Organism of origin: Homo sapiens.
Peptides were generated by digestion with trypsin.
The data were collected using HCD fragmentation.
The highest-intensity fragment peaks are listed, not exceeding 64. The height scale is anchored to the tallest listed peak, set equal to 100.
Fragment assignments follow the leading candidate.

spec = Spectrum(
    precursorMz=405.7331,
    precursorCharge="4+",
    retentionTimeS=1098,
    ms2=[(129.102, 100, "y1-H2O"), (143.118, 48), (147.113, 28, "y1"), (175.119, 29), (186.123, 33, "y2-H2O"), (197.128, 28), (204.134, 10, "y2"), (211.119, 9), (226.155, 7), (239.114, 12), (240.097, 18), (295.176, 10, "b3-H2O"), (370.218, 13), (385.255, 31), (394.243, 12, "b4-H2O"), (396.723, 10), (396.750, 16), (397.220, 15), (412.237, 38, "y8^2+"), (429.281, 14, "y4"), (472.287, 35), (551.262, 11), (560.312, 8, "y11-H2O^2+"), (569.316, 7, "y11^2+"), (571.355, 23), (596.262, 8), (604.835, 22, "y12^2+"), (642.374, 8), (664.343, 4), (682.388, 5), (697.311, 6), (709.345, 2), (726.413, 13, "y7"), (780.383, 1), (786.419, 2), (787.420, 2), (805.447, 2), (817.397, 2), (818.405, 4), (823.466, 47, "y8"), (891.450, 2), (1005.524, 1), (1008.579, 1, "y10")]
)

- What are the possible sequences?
  * QLAVAEGKPPEAPKGK (prob. 99%)

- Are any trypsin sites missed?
  1 missed, following K14.

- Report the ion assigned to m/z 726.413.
  m/z 726.413 is y7: the last 7 residues (PEAPKGK), charge 1+.